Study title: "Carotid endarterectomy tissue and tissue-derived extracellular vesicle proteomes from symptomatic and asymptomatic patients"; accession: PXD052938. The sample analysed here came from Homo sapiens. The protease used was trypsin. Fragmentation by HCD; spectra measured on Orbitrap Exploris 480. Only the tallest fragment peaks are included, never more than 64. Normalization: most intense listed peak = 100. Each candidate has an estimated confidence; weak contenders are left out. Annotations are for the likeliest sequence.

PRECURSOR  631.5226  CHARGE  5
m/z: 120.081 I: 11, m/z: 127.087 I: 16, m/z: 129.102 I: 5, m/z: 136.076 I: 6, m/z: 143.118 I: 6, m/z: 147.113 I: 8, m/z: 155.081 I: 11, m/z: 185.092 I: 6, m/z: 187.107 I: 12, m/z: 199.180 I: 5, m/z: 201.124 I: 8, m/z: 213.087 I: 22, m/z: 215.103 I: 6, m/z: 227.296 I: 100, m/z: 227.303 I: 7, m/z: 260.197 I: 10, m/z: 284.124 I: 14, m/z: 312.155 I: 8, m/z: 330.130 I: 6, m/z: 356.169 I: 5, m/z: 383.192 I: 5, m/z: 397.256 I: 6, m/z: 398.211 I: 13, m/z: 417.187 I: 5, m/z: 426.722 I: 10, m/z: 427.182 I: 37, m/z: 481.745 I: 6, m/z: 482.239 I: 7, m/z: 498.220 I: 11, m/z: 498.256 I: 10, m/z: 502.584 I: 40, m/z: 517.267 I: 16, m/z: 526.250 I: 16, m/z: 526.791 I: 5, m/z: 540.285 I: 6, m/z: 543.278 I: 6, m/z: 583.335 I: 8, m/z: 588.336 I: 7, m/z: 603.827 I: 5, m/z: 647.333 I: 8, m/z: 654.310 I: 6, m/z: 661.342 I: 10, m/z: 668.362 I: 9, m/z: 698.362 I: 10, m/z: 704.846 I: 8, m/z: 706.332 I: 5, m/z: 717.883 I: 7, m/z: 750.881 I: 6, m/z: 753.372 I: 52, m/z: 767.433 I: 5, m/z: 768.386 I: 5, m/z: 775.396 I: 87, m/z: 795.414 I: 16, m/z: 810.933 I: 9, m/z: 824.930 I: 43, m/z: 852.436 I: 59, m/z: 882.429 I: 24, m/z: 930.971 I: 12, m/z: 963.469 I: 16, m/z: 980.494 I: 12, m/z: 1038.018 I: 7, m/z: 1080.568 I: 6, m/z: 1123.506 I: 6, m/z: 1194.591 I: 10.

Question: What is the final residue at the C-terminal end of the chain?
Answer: The residue is lysine (K).

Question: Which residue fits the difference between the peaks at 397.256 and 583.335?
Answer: Gap 186.079: tryptophan (W), residue mass 186.079.

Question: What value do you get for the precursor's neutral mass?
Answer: 3152.577 Da, i.e. (m/z − 1.00728) × 5.

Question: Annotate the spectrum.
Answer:
y(1) +K: 147.113
y(2) +L: 260.197
y(3) +H: 397.256
y(4) +W: 583.335
y(5) +D: 698.362
y(6) +P: 795.414
y(6)^2: 398.211
y(7) +G: 852.436
y(7)^2: 426.722
y(8) +Q: 980.494
y(9)^2 +V: 540.285
y(10) +D: 1194.591
y(11)^2 +V: 647.333
y(12)^2 +D: 704.846
y(13)^2 +P: 753.372
y(13)^3: 502.584
b(2) +GP: 155.081
b(3) +E: 284.124
b(4) +V: 383.192
b(5) +D: 498.220
b(8) +IRD: 882.429
b(11)^2 +PKV: 603.827
b(12)^2 +D: 661.342
b(13)^2 +I: 717.883
b(14)^2 +D: 775.396
b(14)^3: 517.267
b(15)^2 +V: 824.930
b(17)^2 +PD: 930.971
b(19)^2 +VD: 1038.018
y(1)-18: 129.102
y(8)-17: 963.469
y(8)-18^2: 481.745
y(8)-17^2: 482.239
a(2): 127.087
internal-DP-28: 185.092
internal-VD-28: 187.107
internal-DP: 213.087
internal-VD: 215.103
internal-DVP: 312.155
internal-DVD: 330.130
internal-DVPD: 427.182
internal-PDVDV: 526.250
internal-PDVDVQ: 654.310
internal-PKVDID: 668.362

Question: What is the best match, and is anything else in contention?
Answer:
#1 GPEVDIRDPKVDIDVPDVDVQGPDWHLK [0.99]

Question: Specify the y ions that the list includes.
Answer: y1, y2, y3, y4, y5, y6, y7, y8, y9, y10, y11, y12 and y13.

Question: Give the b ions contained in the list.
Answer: b2, b3, b4, b5, b8, b11, b12, b13, b14, b15, b17 and b19.

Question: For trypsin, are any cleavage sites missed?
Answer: 2: after R7 and K10.